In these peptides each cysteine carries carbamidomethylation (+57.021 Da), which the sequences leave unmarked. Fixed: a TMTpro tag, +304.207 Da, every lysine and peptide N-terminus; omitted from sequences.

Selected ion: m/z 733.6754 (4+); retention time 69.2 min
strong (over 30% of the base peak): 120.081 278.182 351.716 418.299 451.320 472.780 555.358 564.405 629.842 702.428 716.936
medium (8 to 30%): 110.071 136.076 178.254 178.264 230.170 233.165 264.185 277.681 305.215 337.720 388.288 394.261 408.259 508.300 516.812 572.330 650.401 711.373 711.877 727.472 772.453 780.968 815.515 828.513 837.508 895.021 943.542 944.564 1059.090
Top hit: IHFIEAQDLQGKDTYLK 0.99
Modifications: only the fixed ones
Chemical formula: C116[13C]21H218N26[15N]6O37
Mass error: +1.3 ppm
Source protein: Extended synaptotagmin-2 (Esyt2, Q3TZZ7)
Location: 313-329
Organism: Mus musculus
Neutral mass: 2930.672 Da
Matched peaks: 278.182 b2^2, 351.716 b3^2, 555.358 b2, 472.780 b5^2, 451.320 y1, 629.842 b8^2, 418.299 b1, 120.081 imm(F), 702.428 b3, 564.405 y2, 716.936 y7^2, 508.300 b6^2, 408.259 b4^2, 110.071 imm(H), 780.968 y8^2, 837.508 y9^2, 895.021 y10^2, 828.513 y4, 815.515 b4, 305.215 intact tag, 1059.090 y13^2, 727.472 y3, 772.453 y8-17^2, 572.330 b7^2, 943.542 y5, 136.076 imm(Y)

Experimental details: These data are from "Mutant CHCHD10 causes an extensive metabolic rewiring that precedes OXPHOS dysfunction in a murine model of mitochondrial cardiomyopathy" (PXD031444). In terms of species, the sample is from Mus musculus. Sample details: material: heart. The protein sample was treated with trypsin for digestion. Instrument and fragmentation method: Orbitrap Fusion Lumos, HCD.